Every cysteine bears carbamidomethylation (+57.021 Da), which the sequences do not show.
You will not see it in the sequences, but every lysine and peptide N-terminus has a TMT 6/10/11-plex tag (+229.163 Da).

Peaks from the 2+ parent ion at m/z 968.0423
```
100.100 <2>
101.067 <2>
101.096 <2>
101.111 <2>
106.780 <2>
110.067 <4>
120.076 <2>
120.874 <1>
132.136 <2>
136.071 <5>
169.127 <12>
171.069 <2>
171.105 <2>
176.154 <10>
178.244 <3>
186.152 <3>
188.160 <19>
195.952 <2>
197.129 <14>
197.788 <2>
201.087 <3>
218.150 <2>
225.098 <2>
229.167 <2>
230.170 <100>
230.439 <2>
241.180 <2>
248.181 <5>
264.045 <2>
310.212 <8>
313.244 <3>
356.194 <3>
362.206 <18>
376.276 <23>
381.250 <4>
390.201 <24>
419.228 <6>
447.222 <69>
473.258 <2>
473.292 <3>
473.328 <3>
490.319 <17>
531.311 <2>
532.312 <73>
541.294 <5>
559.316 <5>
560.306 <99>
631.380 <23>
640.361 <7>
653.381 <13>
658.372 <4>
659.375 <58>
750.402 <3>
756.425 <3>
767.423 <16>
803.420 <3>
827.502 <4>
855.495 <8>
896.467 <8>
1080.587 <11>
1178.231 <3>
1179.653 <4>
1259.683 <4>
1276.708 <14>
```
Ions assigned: y1 +K = 376.28; y2 +N = 490.32; y3 +Y = 653.38; y4 +N = 767.42; y5 +E = 896.47; y7 +LA = 1080.59; y8 +V = 1179.65; y9 +P = 1276.71; b1 +C = 390.20; b2 +G = 447.22; b3 +L = 560.31; b4 +V = 659.38; b5 +P = 756.43; b6 +V = 855.50; y2-NH3 = 473.29; y4-NH3 = 750.40; y9-NH3 = 1259.68; a1 = 362.21; a2 = 419.23; a3 = 532.31; a4 = 631.38; a6 = 827.50; internal VP = 197.13; internal AE = 201.09; internal LVP = 310.21; internal PVLA = 381.25; intact tag = 230.17
Interpretation: CGLVPVLAENYNK
Conf.: confident, 99%
Alternatives: nothing close
PTMs: only the fixed ones; Calculated monoisotopic mass: 1934.0701 Da; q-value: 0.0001; Precursor neutral mass: 1934.070 Da

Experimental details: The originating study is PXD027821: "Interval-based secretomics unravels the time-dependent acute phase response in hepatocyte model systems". Sample species: Homo sapiens. Conditions of this sample: material: secretome (cell culture supernatant). The proteins were cleaved with trypsin. Spectra were acquired on Q Exactive.